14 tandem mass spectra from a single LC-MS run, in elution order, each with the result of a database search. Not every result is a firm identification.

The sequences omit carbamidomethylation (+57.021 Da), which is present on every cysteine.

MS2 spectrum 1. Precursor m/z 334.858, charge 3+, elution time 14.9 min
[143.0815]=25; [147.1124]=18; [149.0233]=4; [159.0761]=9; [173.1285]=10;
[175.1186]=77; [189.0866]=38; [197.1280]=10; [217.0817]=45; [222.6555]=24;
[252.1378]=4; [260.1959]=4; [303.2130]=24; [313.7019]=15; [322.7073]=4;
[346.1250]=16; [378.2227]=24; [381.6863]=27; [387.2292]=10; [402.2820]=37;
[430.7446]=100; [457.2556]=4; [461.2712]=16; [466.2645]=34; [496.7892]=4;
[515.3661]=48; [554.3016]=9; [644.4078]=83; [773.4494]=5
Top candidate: AASEELVKR [high]
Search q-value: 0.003
What each peak is:
- 430.7446: y7++
- 644.4078: y5
- 175.1186: y1
- 515.3661: y4
- 217.0817: internal SE
- 189.0866: internal SE-CO
- 402.2820: y3
- 466.2645: y8++
- 143.0815: b2
- 378.2227: y6-H2O++
- 303.2130: y2
- 346.1250: internal SEE
- 313.7019: y5-H2O++
- 387.2292: y6++
- 159.0761: internal AS
- 773.4494: y6
- 322.7073: y5++
- 457.2556: y8-H2O++

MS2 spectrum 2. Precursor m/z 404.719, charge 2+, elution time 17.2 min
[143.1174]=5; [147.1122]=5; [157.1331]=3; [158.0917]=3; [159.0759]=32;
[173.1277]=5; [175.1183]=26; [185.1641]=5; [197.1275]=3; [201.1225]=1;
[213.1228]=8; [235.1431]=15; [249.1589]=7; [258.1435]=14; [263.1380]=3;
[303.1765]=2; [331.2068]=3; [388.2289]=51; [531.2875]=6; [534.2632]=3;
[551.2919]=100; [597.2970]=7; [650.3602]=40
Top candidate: none found

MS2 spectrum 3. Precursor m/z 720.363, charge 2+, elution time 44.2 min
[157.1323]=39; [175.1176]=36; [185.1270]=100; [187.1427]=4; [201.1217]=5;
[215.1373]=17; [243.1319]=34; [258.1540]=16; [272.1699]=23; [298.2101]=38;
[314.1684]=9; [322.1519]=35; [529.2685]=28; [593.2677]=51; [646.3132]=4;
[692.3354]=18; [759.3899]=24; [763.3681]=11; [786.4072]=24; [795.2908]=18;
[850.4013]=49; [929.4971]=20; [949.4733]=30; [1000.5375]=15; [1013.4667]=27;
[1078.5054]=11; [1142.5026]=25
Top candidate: IALEYSAVGVDM[Oxidation]R [high]
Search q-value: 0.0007
What each peak is:
- 185.1270: b2
- 593.2677: y5
- 850.4013: y8
- 157.1323: a2
- 298.2101: b3
- 175.1176: y1
- 322.1519: y2
- 243.1319: internal LE
- 529.2685: y5-CH4SO
- 1013.4667: y9
- 1142.5026: y10
- 786.4072: y8-CH4SO
- 692.3354: y6
- 215.1373: internal LE-CO
- 258.1540: y2-CH4SO
- 1078.5054: y10-CH4SO
- 763.3681: y7
- 314.1684: internal ALE

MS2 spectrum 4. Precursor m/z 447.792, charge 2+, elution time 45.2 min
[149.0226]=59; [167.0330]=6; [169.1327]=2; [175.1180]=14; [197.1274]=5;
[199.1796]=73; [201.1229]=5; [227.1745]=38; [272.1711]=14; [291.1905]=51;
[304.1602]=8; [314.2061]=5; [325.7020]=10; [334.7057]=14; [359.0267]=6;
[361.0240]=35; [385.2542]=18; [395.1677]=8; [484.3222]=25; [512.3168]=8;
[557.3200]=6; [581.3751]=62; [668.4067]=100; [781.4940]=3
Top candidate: LLSPVIPR [high]
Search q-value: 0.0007
What each peak is:
- 668.4067: y6
- 199.1796: a2
- 581.3751: y5
- 291.1905: y5++
- 227.1745: b2
- 484.3222: y4
- 385.2542: y3
- 334.7057: y6++
- 272.1711: y2
- 175.1180: y1
- 325.7020: y6-H2O++
- 197.1274: internal PV
- 201.1229: internal LS
- 314.2061: b3
- 781.4940: y7
- 169.1327: internal PV-CO

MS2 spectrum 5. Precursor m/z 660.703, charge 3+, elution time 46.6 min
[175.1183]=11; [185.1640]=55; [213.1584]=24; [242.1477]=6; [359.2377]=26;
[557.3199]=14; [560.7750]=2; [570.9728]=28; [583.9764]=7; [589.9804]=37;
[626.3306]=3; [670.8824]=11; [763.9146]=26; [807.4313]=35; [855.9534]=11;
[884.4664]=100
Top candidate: LVGPSGEQVGVVRVEDALR [fairly high]
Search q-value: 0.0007
What each peak is:
- 884.4664: y17++
- 185.1640: a2
- 589.9804: y17+++
- 807.4313: y15++
- 570.9728: y16+++
- 763.9146: y14++
- 359.2377: y3
- 213.1584: b2
- 557.3199: y10++
- 855.9534: y16++
- 670.8824: y12++
- 175.1183: y1

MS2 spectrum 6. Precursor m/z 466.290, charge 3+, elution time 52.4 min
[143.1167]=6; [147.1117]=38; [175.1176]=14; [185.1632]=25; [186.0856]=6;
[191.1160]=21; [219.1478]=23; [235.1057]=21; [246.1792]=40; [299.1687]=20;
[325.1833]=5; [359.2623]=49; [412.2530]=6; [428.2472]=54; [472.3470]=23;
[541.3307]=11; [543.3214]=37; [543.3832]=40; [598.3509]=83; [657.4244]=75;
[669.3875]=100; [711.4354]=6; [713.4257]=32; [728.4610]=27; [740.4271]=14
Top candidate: KGIELGAANALLVK [high]
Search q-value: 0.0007
What each peak is:
- 669.3875: b7
- 598.3509: b6
- 657.4244: y6
- 428.2472: b4
- 359.2623: y3
- 543.3832: y5
- 246.1792: y2
- 147.1117: y1
- 728.4610: y7
- 472.3470: y4
- 299.1687: internal NAL
- 740.4271: b8
- 541.3307: b5
- 412.2530: internal NALL
- 186.0856: internal AN
- 711.4354: y7-NH3

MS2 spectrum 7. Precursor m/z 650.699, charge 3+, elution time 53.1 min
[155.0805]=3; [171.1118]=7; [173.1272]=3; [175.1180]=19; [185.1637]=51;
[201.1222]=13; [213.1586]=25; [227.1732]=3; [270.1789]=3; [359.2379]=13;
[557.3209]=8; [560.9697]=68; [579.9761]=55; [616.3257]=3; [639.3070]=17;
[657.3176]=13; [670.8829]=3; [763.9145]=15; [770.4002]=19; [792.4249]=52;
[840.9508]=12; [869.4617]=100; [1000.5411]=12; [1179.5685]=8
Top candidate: LVGPGGEQVGVVRVEDALR [fairly high]
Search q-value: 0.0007
What each peak is:
- 869.4617: y17++
- 560.9697: y16+++
- 579.9761: y17+++
- 792.4249: y15++
- 185.1637: a2
- 213.1586: b2
- 175.1180: y1
- 763.9145: y14++
- 359.2379: y3
- 840.9508: y16++
- 557.3209: y10++
- 670.8829: y12++
- 270.1789: b3
- 155.0805: internal GP

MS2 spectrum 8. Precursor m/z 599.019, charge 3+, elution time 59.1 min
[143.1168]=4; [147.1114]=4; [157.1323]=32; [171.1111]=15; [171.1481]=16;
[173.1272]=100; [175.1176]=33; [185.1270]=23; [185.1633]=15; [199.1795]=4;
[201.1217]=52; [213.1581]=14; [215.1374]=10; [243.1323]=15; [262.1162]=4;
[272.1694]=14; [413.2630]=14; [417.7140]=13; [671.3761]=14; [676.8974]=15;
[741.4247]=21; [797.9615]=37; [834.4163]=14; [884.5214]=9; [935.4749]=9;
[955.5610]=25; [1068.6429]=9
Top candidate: TVLENVALASQVIGKPR [high]
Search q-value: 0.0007
What each peak is:
- 173.1272: a2
- 201.1217: b2
- 797.9615: y15++
- 175.1176: y1
- 157.1323: internal AL-CO
- 955.5610: y9
- 185.1270: internal AL
- 741.4247: y14++
- 185.1633: internal VL-CO
- 676.8974: y13++
- 243.1323: internal LE
- 171.1111: internal VA
- 213.1581: internal VL
- 272.1694: y2
- 215.1374: internal LE-CO
- 1068.6429: y10
- 884.5214: y8
- 143.1168: internal VA-CO

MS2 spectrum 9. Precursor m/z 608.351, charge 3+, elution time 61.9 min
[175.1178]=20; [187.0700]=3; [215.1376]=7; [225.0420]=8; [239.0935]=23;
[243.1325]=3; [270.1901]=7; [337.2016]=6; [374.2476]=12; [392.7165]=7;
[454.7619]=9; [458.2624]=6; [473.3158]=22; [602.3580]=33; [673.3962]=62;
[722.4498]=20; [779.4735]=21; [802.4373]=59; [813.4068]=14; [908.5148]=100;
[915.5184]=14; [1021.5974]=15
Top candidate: LRDIIAEPLRSPWTR [low]
What each peak is:
- 908.5148: b8
- 802.4373: y6
- 175.1178: y1
- 1021.5974: b9
- 915.5184: y7
- 454.7619: b8++
- 270.1901: b2
- 392.7165: y6-H2O++
- 458.2624: y7++

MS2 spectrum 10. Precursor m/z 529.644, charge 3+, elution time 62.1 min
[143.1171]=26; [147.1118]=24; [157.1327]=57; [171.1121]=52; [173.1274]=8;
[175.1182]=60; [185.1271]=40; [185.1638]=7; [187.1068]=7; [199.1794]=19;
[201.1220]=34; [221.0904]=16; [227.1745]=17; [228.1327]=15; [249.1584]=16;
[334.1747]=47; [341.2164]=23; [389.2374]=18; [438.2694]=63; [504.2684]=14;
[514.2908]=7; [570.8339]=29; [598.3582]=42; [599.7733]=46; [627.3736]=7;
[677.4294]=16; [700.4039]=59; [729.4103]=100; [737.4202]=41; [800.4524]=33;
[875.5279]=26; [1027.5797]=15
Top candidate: LGYLLNLAPKDLEK [high]
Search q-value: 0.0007
What each peak is:
- 729.4103: y6
- 157.1327: internal LA-CO
- 171.1121: b2
- 334.1747: b3
- 737.4202: y13++
- 185.1271: internal LA
- 800.4524: y7
- 570.8339: y10++
- 143.1171: a2
- 147.1118: y1
- 341.2164: internal LLN
- 199.1794: internal LL-CO
- 389.2374: y3
- 227.1745: internal LL
- 221.0904: internal GY
- 1027.5797: y9
- 228.1327: internal LN
- 504.2684: y4
- 627.3736: y11++
- 514.2908: y9++

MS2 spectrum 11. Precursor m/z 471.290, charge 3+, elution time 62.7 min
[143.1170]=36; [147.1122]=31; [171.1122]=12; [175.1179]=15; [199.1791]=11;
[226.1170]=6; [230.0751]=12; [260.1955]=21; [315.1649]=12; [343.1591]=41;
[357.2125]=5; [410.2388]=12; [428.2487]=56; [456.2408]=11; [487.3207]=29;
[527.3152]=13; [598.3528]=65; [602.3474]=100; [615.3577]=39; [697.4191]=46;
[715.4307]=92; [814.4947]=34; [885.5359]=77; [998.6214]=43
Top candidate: VADKLAVIDNLLK [high]
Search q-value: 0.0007
What each peak is:
- 602.3474: y5
- 715.4307: y6
- 885.5359: y8
- 598.3528: b6
- 428.2487: internal ADKL
- 697.4191: b7
- 998.6214: y9
- 343.1591: internal IDN
- 143.1170: a2
- 814.4947: y7
- 147.1122: y1
- 487.3207: y4
- 260.1955: y2
- 527.3152: b5
- 230.0751: internal DN
- 171.1122: b2
- 315.1649: internal ADK
- 456.2408: internal IDNL
- 357.2125: internal DKL

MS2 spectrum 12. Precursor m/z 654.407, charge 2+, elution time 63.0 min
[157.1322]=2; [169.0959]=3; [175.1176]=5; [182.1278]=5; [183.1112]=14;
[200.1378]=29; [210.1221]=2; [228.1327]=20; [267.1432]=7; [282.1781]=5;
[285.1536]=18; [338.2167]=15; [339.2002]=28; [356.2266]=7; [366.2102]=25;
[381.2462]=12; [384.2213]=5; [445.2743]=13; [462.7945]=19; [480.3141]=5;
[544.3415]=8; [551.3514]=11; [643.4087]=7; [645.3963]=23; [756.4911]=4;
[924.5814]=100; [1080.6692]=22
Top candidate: QVGVPAIVVALNK [high]
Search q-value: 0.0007
What each peak is:
- 924.5814: y9
- 200.1378: a2
- 366.2102: b4-H2O
- 645.3963: parent-H2O++
- 1080.6692: y11
- 228.1327: b2
- 462.7945: y9++
- 285.1536: b3
- 445.2743: y4
- 381.2462: internal VPAI
- 551.3514: internal PAIVVA
- 544.3415: y5
- 267.1432: b3-H2O
- 643.4087: y6
- 356.2266: y3-H2O
- 282.1781: internal PAI
- 480.3141: internal PAIVV
- 384.2213: b4
- 756.4911: y7
- 169.0959: internal PA
- 210.1221: b2-H2O

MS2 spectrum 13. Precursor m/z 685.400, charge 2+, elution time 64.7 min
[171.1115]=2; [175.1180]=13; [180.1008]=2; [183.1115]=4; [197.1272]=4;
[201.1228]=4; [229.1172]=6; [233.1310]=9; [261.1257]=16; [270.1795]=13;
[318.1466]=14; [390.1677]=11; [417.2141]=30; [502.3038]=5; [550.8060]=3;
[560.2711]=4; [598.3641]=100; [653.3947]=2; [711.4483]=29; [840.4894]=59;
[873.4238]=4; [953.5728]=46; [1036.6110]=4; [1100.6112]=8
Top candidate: VGIM[Oxidation]IEIPAAAIR [high]
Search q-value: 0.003
What each peak is:
- 598.3641: y6
- 840.4894: y8
- 953.5728: y9
- 417.2141: b4
- 711.4483: y7
- 261.1257: internal IM[Oxidation]
- 318.1466: internal GIM[Oxidation]
- 175.1180: y1
- 270.1795: b3
- 390.1677: internal M[Oxidation]IE
- 233.1310: internal IM[Oxidation]-CO
- 1100.6112: y10
- 1036.6110: y10-CH4SO
- 550.8060: y10++
- 653.3947: parent-CH4SO++
- 171.1115: internal GI

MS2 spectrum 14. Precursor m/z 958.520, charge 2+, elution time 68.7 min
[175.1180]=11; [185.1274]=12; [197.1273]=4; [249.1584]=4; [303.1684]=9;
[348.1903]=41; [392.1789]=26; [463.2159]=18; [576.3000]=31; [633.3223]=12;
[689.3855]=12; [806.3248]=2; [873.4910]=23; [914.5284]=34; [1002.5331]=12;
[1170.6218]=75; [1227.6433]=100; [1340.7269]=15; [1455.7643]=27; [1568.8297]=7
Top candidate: LAYLDLGPAEGRPVGFGAL [fairly high]
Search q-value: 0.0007
What each peak is:
- 1227.6433: y13
- 1170.6218: y12
- 348.1903: b3
- 576.3000: b5
- 1455.7643: y15
- 392.1789: internal YLD
- 873.4910: y9
- 463.2159: internal AYLD
- 1340.7269: y14
- 1002.5331: y10
- 185.1274: b2
- 689.3855: b6
- 1568.8297: y16
- 197.1273: internal PV

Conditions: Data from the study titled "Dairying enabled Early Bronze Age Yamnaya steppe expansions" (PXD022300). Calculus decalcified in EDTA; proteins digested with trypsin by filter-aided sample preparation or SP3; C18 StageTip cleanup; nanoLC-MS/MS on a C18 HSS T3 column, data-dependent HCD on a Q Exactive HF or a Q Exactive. Sample conditions: organism: Homo sapiens; material: dental calculus (ancient). The protease used was trypsin. Which instrument? Q Exactive HF.